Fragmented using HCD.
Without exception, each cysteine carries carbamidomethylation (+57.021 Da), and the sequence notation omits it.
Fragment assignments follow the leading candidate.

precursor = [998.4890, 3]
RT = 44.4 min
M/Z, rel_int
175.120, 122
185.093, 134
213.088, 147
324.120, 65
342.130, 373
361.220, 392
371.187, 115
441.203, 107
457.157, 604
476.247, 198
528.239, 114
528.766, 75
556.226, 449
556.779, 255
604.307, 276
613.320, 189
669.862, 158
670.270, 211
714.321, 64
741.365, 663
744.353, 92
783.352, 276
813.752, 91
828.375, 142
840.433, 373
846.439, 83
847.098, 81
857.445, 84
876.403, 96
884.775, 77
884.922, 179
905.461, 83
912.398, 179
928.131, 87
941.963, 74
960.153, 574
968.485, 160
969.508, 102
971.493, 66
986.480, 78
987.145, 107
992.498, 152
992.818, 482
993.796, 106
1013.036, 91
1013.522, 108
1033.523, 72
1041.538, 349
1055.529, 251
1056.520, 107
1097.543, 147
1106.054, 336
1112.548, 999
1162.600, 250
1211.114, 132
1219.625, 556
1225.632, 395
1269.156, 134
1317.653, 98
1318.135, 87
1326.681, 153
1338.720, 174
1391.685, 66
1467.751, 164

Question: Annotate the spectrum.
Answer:
y1 +R	175.120
y3 +SV	361.220
y4 +D	476.247
y5 +Q	604.307
y6 +H	741.365
y6 2+	371.187
y7 +V	840.433
y9 +SQ	1055.529
y10 +G	1112.548
y10 2+	556.779
y11 +L	1225.632
y11 2+	613.320
y12 +L	1338.720
y12 2+	669.862
y13 +E	1467.751
y16 2+ +ENV	905.461
y17 2+ +K	969.508
y19 2+ +GS	1041.538
y20 2+ +E	1106.054
y21 2+ +L	1162.600
y22 2+ +N	1219.625
y23 2+ +V	1269.156
y24 2+ +D	1326.681
y26 3+ +PE	960.153
b2 +DP	213.088
b3 +E	342.130
b4 +D	457.157
b5 +V	556.226
b6 +N	670.270
b7 +L	783.352
b8 +E	912.398
b13 2+	714.321
b15 2+ +VE	828.375
b16 2+ +L	884.922
y20-NH3 2+	1097.543
y22-NH3 2+	1211.114
y24-H2O 2+	1317.653
b3-H2O	324.120
b16-NH3 2+	876.403
a2	185.093
precursor-NH3 3+	992.818
internal-PEDV	441.203

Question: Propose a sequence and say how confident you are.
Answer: DPEDVNLEGSKENVELLGSQVHQDSVR
How sure: 0.99